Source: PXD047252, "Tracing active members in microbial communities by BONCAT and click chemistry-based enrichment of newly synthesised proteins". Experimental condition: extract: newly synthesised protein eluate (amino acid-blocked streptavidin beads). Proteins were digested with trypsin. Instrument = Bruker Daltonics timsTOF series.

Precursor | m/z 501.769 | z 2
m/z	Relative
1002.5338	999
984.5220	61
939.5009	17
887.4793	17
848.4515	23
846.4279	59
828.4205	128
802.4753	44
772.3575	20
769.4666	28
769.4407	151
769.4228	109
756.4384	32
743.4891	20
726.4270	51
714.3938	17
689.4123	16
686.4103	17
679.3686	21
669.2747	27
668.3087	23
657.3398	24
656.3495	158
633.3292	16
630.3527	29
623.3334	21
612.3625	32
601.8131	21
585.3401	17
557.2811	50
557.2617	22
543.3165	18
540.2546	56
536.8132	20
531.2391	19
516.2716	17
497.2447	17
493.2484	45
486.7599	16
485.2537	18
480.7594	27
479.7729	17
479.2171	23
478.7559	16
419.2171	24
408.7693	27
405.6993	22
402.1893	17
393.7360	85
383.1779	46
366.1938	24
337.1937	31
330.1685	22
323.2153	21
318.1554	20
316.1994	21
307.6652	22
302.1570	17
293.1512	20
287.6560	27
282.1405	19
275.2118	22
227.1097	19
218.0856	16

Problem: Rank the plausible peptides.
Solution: SELVRQDR
Conf.: almost certain, 99%

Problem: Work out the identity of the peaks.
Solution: y4^2 287.6560 | y5^2 337.1937 | y6^2 393.7360 | b3 330.1685 | b5 585.3401 | b7 828.4205 | y4-NH3 557.2811 | y5-NH3 656.3495 | y6-NH3 769.4407 | precursor 1002.5338

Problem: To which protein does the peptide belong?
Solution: Large ribosomal subunit protein uL4 (rplD, P60725, Escherichia coli), residues 110 to 117.

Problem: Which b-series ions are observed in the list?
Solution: b3, b5 and b7.

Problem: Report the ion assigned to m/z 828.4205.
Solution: For m/z 828.4205, the assignment is b7: the first 7 residues (SELVRQD), charge 1+.

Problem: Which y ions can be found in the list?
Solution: y4, y5 and y6.